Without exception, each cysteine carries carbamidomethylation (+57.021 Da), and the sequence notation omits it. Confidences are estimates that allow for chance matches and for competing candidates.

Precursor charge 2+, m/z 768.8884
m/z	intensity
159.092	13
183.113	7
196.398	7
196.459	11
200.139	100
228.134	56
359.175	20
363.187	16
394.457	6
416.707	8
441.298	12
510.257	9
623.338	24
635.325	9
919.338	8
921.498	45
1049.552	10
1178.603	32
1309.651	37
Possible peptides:
#1 NLMEQGIQIFSEK (0.99)
Formula: C67H109N17O22S
Error: -2.0 ppm
Intensity explained: 81%
Bonds covered: 7 of 12
Protein: SEC7 domain-containing protein (agef-1, G5EFH7)
Location: 515-527
What each peak is: y3 +SEK 363.19; y4 +F 510.26; y5 +I 623.34; y8 +GIQ 921.50; y9 +Q 1049.55; y10 +E 1178.60; y11 +M 1309.65; b2 +NL 228.13; b3 +M 359.18; a2 200.14

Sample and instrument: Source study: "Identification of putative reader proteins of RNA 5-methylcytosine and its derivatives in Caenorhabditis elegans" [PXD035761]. Material from Caenorhabditis elegans was analysed. Sample details: material: whole worm lysate, RNA bait pulldown; time: gravid adult; medium: NGM plates with E. coli HB101. Proteins were subjected to digestion with trypsin. The instrument in this experiment was Q Exactive. Fragments with a clear isotope pattern were recalculated as singly charged ions.